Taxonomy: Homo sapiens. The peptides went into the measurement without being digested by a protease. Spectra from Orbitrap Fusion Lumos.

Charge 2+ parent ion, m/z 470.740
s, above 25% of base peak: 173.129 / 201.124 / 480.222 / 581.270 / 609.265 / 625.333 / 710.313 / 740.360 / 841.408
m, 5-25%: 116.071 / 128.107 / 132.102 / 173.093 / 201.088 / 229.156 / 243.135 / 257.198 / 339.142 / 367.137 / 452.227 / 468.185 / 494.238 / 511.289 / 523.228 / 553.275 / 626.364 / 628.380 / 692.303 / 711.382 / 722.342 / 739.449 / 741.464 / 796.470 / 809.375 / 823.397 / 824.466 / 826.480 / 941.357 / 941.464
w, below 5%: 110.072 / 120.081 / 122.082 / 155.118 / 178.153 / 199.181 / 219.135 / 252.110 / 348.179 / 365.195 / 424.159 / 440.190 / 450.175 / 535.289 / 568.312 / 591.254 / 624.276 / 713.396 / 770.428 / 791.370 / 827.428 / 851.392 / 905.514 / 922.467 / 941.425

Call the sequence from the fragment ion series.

Precursor record: m/z 470.740 | charge 2+ | neutral mass 939.465 Da.

Starting from water plus a proton (19.018), the y series reads from the C-terminus:
y1 132.102: +113.084 = L/I
y ion 511.289: +379.187 = a gap of unknown composition
y ion 568.312: +57.023 = G
y ion 625.333: +57.021 = G
y ion 740.360: +115.027 = D
y ion 841.408: +101.048 = T
Last y ion to whole peptide (MH+): 99.06 = V

From the N-terminus, the b series, with one proton (1.007) as its origin:
b2 201.124: +200.117 = a gap consistent with L/I + S, or T + V
b ion 809.375: +608.251 = a gap of unknown composition
The last b ion falls 113.09 short of MH+ minus water, which corresponds to L/I

That gives VTDGG[gap 379.187]L; these steps do not settle the rest. Mass does not tell L from I, so L stands for either.

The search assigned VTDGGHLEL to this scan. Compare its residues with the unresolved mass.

- HLE: calculated 379.186, observed 379.187
Its calculated mass is 939.466 Da, and the precursor gives 939.465.

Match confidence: 99%
Fragment ions: 132.102 is y1; 511.289 is y4; 568.312 is y5; 625.333 is y6; 740.360 is y7; 841.408 is y8; 201.124 is b2; 809.375 is b8; 243.135 is y2-H2O; 722.342 is y7-H2O; 823.397 is y8-H2O; 791.370 is b8-H2O; 173.129 is a2; 252.110 is int GGH; 365.195 is int GGHL; 367.137 is int DGGH; 110.072 is Imm-H